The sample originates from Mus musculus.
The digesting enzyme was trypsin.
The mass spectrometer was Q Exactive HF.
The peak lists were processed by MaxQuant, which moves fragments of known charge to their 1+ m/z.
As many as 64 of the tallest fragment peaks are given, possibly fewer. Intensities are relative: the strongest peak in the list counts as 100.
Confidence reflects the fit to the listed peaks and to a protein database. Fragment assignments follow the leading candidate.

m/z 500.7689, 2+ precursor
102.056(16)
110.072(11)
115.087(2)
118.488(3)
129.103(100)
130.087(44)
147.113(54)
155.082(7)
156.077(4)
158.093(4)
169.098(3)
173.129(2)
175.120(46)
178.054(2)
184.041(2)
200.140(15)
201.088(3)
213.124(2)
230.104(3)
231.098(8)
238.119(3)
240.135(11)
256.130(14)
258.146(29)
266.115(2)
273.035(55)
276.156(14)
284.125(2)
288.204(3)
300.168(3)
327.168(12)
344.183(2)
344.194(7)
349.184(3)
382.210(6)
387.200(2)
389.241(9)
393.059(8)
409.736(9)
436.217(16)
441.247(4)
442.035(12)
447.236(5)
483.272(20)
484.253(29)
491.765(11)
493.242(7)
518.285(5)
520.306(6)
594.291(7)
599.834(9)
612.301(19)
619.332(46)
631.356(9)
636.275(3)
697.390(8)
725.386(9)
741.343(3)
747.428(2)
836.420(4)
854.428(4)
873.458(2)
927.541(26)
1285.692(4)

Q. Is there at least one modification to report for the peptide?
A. Yes. What should be reported: cyclisation to pyroglutamate on the N-terminus.

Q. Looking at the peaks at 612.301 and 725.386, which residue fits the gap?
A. A residue mass of 113.084, that of leucine or isoleucine (L/I), matches the observed gap of 113.085.

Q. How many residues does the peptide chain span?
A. Residue count: 9.

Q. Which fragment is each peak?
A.
mz,ion
147.11,y1 +K
276.16,y2 +E
389.24,y3 +I
518.29,y4 +E
619.33,y5 +T
747.43,y6 +K
409.74,y7++ +A
382.21,b4
612.30,b6 +TE
725.39,b7 +I
854.43,b8 +E
129.10,y1-H2O
130.09,y1-NH3
258.15,y2-H2O
594.29,b6-H2O
836.42,b8-H2O
155.08,a2
697.39,a7
491.77,parent-H2O++
344.18,TEI internal
102.06,Imm-E

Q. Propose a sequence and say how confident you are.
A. (pyro)-QAAKTEIEK, very strong

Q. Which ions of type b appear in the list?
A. b4, b6, b7 and b8.